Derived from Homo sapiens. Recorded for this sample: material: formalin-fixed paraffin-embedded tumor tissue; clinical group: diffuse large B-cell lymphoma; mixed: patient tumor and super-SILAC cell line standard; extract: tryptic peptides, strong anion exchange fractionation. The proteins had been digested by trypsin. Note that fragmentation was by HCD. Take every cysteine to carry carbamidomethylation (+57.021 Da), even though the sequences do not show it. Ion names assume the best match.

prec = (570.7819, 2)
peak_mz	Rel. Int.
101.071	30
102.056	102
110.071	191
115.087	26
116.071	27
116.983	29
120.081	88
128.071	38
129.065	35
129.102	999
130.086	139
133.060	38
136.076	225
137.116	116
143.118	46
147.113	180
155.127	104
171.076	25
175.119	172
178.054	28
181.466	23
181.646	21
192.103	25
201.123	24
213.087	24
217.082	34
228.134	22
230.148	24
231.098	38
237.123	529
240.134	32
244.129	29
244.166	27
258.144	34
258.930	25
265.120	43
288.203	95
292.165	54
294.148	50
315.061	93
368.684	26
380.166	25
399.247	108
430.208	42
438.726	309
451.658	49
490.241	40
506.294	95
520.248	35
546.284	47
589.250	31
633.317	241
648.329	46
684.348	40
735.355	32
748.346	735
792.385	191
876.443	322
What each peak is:
102.056: imm E
136.076: imm Y
175.119: y1
217.082: int. SE
237.123: a2
244.129: int. KN[Deamidated]
265.120: b2
288.203: y2
292.165: int. YK
430.208: y7-NH3 2+
438.726: y7 2+
520.248: y8 2+
546.284: y4
633.317: y5
748.346: y6
876.443: y7
Possible peptides:
1) TYKN[Deamidated]SEELR	99%
Modified residues: deamidation on N4
Calculated monoisotopic mass: 1139.5459 Da
Precursor mass error: +3.0 ppm
Explained intensity: 48%
Species: Homo sapiens
Observed mass: 1139.549 Da
Stretches of unproven order: none